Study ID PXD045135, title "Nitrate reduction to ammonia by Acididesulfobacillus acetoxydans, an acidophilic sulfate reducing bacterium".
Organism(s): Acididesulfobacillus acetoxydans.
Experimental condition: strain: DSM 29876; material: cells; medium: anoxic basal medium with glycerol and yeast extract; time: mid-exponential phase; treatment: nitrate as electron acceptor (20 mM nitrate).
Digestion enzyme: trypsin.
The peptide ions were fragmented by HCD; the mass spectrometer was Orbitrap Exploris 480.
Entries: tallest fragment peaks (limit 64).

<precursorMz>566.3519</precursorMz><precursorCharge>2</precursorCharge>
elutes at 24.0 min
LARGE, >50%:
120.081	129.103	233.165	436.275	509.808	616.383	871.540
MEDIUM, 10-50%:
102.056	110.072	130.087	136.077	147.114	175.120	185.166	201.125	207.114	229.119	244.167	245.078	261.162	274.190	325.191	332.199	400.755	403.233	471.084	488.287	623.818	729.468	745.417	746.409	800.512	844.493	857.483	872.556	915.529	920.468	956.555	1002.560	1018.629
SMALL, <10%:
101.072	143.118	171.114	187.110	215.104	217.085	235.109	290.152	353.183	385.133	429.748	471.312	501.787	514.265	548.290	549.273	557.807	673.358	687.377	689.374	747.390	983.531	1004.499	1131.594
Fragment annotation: y1 = 175.120 | y4 = 488.287 | y5 = 616.383 | y6 = 729.468 | y7 = 800.512 | y7(2+) = 400.755 | y8 = 871.540 | y8(2+) = 436.275 | y9(2+) = 509.808 | b2 = 261.162 | b3 = 332.199 | b4 = 403.233 | a2 = 233.165 | int FAA = 290.152 | imm(E) = 102.056 | imm(F) = 120.081
Matches:
1) IFAAIKELAR: 0.99
Elemental formula: C53H90N14O13
Theoretical neutral mass: 1130.6812 Da
Matched intensity: 46%
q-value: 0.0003
From protein: HIT hydrolase, diadenosine tetraphosphate hydrolase (DEACI_1269, A0A8S0WAI7)
Position in protein: 64-73
Protein's organism: Acididesulfobacillus acetoxydans
Measured neutral mass: 1130.689 Da